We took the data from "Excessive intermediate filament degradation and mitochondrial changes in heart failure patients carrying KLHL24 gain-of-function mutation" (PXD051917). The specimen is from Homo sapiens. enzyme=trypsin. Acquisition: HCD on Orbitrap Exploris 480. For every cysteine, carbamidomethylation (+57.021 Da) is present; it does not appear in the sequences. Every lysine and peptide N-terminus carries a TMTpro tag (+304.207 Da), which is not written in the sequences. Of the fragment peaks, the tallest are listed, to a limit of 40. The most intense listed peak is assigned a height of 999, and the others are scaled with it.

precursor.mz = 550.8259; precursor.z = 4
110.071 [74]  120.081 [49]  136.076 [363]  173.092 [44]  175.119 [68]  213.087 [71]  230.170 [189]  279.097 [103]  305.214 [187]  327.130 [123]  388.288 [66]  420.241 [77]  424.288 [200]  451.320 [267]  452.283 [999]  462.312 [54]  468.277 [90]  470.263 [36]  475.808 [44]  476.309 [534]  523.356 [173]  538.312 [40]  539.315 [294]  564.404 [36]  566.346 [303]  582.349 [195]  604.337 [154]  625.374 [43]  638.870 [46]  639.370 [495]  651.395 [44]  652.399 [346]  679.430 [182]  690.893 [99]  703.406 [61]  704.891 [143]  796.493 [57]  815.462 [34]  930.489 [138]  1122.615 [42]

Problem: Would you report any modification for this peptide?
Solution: Modifications to report: none.

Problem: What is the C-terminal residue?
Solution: Lysine, K.

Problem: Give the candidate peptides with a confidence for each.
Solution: DVKPDNMLLDK
Reliability: secure
Lower-ranked matches: nothing close

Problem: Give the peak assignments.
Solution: intact tag 305.214, PDN internal 327.130, b1 420.241, y1 451.320, b3 2+ 476.309, y2 566.346, b5 2+ 582.349, b6 2+ 639.370, y3 679.430, b7 2+ 704.891

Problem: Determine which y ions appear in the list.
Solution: y1, y2 and y3.

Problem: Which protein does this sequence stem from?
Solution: Rho-associated protein kinase 1 (ROCK1, Q13464), residues 198 to 208; number of other genes with the same peptide: 1.